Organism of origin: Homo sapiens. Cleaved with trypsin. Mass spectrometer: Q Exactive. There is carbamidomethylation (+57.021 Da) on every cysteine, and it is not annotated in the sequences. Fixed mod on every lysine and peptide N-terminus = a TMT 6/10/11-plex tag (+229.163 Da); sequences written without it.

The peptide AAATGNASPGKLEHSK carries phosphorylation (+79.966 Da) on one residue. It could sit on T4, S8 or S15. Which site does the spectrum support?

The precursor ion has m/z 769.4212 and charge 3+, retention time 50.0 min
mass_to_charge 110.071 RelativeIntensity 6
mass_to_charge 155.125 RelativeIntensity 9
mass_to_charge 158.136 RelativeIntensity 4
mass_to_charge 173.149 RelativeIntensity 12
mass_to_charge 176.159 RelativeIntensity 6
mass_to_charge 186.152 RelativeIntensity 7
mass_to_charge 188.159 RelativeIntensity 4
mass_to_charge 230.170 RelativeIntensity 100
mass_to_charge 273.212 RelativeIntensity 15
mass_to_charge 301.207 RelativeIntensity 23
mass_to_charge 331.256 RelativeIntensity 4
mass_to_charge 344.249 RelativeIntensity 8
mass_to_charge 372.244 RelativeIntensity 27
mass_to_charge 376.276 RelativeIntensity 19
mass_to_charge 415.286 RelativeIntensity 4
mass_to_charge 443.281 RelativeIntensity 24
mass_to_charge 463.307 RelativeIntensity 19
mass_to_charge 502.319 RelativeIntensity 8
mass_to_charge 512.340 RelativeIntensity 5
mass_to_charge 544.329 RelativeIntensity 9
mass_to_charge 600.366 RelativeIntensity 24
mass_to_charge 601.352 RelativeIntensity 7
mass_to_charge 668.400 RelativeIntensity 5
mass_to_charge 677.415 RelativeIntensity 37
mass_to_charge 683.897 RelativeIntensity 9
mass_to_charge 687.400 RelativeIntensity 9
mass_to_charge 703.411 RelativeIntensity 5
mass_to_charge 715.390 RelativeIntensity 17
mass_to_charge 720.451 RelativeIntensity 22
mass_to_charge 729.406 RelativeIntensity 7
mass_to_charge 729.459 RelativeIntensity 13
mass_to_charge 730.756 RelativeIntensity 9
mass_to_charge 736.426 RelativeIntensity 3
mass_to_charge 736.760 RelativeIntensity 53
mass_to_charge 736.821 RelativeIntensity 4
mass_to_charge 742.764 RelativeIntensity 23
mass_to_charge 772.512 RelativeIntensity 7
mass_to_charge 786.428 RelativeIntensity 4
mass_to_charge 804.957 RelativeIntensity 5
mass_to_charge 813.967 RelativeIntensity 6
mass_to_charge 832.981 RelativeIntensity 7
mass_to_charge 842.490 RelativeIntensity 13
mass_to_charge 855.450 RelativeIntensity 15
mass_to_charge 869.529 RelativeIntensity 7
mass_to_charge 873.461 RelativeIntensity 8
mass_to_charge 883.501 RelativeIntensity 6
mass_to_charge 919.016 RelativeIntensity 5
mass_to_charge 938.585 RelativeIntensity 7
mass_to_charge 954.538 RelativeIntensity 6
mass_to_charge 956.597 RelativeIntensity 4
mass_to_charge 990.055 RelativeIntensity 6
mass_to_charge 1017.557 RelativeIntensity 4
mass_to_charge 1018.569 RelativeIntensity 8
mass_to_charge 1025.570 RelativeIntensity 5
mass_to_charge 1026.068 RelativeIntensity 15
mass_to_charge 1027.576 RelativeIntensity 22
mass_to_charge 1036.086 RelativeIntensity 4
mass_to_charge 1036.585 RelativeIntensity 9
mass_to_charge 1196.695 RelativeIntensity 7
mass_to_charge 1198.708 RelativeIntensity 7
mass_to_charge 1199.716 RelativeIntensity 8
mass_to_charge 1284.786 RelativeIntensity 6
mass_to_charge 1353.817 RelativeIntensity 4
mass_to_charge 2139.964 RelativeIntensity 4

Putting the modification on S8 matches b4 at 544.329, b5 at 601.352 and b6 at 715.390; putting it on T4 does not. There is a fit between y2 at 463.307, y3 at 600.366 and y8(2+) at 677.415 and S8, and none between y2 at 463.307, y3 at 600.366 and y8(2+) at 677.415 and S15. The modification is assigned to S8: AAATGNAS[Phospho]PGKLEHSK.

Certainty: almost certain
Matched peaks: y1 376.28 | y2 463.31 | y3 600.37 | y4 729.41 | y5 842.49 | y8 1353.82 | y8(2+) 677.42 | b1 301.21 | b2 372.24 | b3 443.28 | b4 544.33 | b5 601.35 | b6 715.39 | b7 786.43 | y12-H3PO4(2+) 832.98 | y12-NH3(2+) 873.46 | y13-H3PO4(2+) 883.50 | y14-H3PO4(2+) 919.02 | y15-H3PO4(2+) 954.54 | b8-H3PO4 855.45 | b11-H3PO4(2+) 683.90 | b13-H3PO4(2+) 804.96 | a1 273.21 | a2 344.25 | a3 415.29 | a6 687.40 | parent-H3PO4(3+) 736.76 | PGK internal 512.34 | immonium H 110.07 | cleaved tag 230.17